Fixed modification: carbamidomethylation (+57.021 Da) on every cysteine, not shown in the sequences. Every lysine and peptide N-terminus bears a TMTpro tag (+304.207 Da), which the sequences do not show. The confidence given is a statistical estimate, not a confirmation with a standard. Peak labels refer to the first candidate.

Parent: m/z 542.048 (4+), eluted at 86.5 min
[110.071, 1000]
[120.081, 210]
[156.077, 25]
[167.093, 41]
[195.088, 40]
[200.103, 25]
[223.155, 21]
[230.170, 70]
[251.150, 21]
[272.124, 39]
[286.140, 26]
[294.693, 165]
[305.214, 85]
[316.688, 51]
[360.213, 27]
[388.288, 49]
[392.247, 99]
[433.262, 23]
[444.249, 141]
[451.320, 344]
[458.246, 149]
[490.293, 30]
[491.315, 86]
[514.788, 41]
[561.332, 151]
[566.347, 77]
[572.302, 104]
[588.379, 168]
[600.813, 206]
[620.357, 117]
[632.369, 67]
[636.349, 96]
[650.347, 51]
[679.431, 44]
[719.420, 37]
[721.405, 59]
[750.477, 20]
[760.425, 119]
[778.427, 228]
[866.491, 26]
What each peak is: 451.32 (y1 +K), 588.38 (y2 +H), 294.69 (y2^2), 719.42 (y3 +M), 360.21 (y3^2), 866.49 (y4 +F), 392.25 (b1 +S), 491.32 (b2 +V), 620.36 (b3 +E), 721.41 (b4 +T), 778.43 (b5 +G), 458.25 (b6^2 +H), 514.79 (b7^2 +L), 572.30 (b8^2 +D), 600.81 (b9^2 +G), 650.35 (b10^2 +V), 167.09 (internal GH-CO), 195.09 (internal GH), 223.16 (internal HL-CO), 251.15 (internal HL), 272.12 (internal DGV), 286.14 (internal LDG), 110.07 (imm H), 120.08 (imm F), 305.21 (tag ion)
Ranking:
  SVETGHLDGVFMHK	confident
Molecular formula: C84[13C]14H155N21[15N]4O27S; Monoisotopic mass: 2164.1596 Da; Explained intensity: 77%; Bond coverage: 13 of 13; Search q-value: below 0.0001; Order not fixed by the main ion series: none

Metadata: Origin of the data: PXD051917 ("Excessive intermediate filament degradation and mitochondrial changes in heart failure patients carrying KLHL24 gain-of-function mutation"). Source species: Homo sapiens. The proteins underwent trypsin digestion. Spectra from Orbitrap Exploris 480, fragmentation method HCD.